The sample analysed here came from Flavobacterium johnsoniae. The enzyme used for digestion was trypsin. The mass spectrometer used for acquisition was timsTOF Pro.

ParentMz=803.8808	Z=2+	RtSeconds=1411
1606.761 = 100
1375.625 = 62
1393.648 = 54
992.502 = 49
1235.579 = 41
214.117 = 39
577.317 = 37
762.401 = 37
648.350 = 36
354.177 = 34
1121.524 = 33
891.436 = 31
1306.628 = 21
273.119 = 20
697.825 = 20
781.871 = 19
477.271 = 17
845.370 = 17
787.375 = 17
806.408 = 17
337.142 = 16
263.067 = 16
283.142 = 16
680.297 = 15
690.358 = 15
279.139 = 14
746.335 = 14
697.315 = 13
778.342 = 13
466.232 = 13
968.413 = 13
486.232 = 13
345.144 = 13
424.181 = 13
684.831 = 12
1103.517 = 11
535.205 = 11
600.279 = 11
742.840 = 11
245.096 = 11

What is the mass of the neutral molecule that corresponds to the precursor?
It is 1605.747 Da, since (m/z − 1.00728) × 2 gives that value.

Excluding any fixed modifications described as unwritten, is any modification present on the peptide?
Modifications to report: none.

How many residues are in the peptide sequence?
Its length is 15 residues.

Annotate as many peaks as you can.
b2: 214.117
internal-SAN: 273.119
b3-H2O: 283.142
internal-NET: 345.144
b4-H2O: 354.177
b5: 486.232
y5: 577.317
y6: 648.350
y13++: 697.315
y7: 762.401
b8: 845.370
y8: 891.436
y9: 992.502
y10-H2O: 1103.517
y10: 1121.524
y11: 1235.579
y12: 1306.628
y13-H2O: 1375.625
y13: 1393.648
p: 1606.761

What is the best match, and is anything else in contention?
NVSANETENATDTIK
Confidence in the match: very high